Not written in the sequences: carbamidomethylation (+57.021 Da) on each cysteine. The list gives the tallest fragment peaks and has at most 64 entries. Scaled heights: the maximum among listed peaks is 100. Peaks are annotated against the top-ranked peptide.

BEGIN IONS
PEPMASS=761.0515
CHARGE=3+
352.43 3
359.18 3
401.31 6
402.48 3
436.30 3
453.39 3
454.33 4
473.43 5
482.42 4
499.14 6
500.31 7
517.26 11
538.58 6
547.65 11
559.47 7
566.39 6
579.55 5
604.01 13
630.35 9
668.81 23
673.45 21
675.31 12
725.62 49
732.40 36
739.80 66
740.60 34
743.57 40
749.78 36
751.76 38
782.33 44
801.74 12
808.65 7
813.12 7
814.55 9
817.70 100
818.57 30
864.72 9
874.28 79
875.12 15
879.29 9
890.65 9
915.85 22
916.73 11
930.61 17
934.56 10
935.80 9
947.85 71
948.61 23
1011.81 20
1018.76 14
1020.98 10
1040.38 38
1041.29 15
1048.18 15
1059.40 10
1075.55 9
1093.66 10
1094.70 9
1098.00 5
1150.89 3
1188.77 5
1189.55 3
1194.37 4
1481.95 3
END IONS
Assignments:
- y5, 559.47
- y6, 673.45
- y7, 801.74
- y7²⁺, 401.31
- y8, 930.61
- y9, 1093.66
- y9²⁺, 547.65
- y10²⁺, 604.01
- y11²⁺, 668.81
- y12²⁺, 725.62
- y13²⁺, 782.33
- y14²⁺, 817.70
- y15²⁺, 874.28
- y16²⁺, 947.85
- y17³⁺, 675.31
- y18²⁺, 1040.38
- y19²⁺, 1098.00
- b10, 1075.55
- b18²⁺, 1011.81
- b5-NH3, 517.26
- b6-NH3, 630.35
- b8-NH3, 814.55
- a4, 359.18
Putative peptide: SNGQM(ox)LAIN(deam)EIYEKNPTTIK (0.65); else SN(deam)GQM(ox)LAINEIYEKNPTTIK (0.15); else SNGQ(deam)M(ox)LAINEIYEKNPTTIK (0.05)
Localization is not certain.
Measured neutral mass: 2280.133 Da

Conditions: The sample is from Arabidopsis thaliana. Peptides were generated by digestion with trypsin. The instrument used was LTQ Orbitrap Velos. Fragments were measured at unit resolution, so match them within 0.5 m/z.